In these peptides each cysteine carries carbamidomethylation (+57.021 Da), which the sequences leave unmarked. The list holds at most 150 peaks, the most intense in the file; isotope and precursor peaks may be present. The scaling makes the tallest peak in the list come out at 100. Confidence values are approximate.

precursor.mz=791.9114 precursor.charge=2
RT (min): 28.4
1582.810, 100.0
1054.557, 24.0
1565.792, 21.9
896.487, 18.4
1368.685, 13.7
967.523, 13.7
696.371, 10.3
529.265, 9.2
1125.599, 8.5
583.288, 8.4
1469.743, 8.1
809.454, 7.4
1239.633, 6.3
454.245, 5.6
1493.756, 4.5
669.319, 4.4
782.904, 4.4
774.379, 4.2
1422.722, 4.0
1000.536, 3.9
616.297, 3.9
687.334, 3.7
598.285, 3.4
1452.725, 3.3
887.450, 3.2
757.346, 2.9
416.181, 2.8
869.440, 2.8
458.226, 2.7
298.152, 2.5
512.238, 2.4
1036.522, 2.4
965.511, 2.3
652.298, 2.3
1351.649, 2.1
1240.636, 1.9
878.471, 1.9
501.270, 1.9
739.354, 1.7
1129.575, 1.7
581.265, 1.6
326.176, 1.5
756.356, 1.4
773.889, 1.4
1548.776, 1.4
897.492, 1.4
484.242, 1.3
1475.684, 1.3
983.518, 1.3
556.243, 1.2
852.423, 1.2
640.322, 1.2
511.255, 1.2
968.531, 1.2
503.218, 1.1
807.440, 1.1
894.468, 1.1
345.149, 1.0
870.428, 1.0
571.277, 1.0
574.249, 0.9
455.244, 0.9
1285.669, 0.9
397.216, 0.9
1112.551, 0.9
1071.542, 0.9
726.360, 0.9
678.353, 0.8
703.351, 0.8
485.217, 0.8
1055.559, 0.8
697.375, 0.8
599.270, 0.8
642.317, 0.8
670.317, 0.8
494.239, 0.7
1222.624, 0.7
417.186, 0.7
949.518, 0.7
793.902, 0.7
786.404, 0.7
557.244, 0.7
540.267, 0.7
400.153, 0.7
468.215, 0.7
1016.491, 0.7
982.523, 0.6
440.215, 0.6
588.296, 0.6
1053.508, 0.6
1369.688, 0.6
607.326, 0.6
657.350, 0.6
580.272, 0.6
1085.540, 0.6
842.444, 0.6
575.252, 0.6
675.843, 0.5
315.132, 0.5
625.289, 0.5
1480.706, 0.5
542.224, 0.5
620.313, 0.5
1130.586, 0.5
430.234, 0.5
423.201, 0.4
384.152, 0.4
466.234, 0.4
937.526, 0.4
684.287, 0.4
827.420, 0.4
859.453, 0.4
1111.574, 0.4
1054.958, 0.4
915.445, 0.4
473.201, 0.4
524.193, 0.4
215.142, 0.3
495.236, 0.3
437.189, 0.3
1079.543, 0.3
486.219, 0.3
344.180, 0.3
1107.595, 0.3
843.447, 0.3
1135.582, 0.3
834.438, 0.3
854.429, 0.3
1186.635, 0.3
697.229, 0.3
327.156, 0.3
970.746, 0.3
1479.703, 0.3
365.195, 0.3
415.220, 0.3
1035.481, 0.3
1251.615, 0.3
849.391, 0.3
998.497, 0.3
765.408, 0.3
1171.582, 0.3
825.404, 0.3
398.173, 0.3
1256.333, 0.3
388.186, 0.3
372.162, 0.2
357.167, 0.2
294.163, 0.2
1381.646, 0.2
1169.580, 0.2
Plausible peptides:
- ITENASASLLEGVHAA (prob. 99%)
Backbone bonds with an ion: 15 of 15
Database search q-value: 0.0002
Cleavage: one end was not made by the enzyme
Residues the ladder does not order: none
Ions assigned:
m/z 215.142: b2
m/z 298.152: y3
m/z 315.132: ENA internal
m/z 326.176: b3-18
m/z 344.180: b3
m/z 365.195: GVHA internal
m/z 397.216: y4
m/z 416.181: TENA internal
m/z 417.186: TENA internal 13C
m/z 423.201: EGVH internal
m/z 430.234: a4
m/z 440.215: b4-18
m/z 454.245: y5
m/z 455.244: y5 13C
m/z 458.226: b4
m/z 501.270: a5
m/z 511.255: b5-18
m/z 512.238: b5-17
m/z 529.265: b5
m/z 583.288: y6
m/z 598.285: b6-18
m/z 599.270: b6-17
m/z 616.297: b6
m/z 669.319: b7-18
m/z 670.317: b7-18 13C
m/z 675.843: y14-18^2
m/z 678.353: y7-18
m/z 687.334: b7
m/z 696.371: y7
m/z 697.375: y7 13C
m/z 703.351: b14-17^2
m/z 726.360: y15-18^2
m/z 756.356: b8-18
m/z 757.346: b8-17
m/z 782.904: precursor-18^2
m/z 809.454: y8
m/z 859.453: a9
m/z 869.440: b9-18
m/z 870.428: b9-17
m/z 878.471: y9-18
m/z 887.450: b9
m/z 896.487: y9
m/z 897.492: y9 13C
m/z 949.518: y10-18
m/z 967.523: y10
m/z 968.531: y10 13C
m/z 982.523: b10-18
m/z 983.518: b10-17
m/z 1000.536: b10
m/z 1054.557: y11
m/z 1055.559: y11 13C
m/z 1107.595: y12-18
m/z 1111.574: b11-18
m/z 1112.551: b11-17
m/z 1125.599: y12
m/z 1129.575: b11
m/z 1130.586: b11 13C
m/z 1169.580: b12-17
m/z 1222.624: y13-17
m/z 1239.633: y13
m/z 1240.636: y13 13C
m/z 1285.669: b13
m/z 1351.649: y14-17
m/z 1368.685: y14
m/z 1369.688: y14 13C
m/z 1422.722: b14
m/z 1469.743: y15
m/z 1493.756: b15
m/z 1582.810: precursor

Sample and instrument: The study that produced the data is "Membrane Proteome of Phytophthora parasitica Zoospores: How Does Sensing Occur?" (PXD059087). Derived from Phytophthora nicotianae. Digestion enzyme: trypsin. Note that the instrument was timsTOF Pro.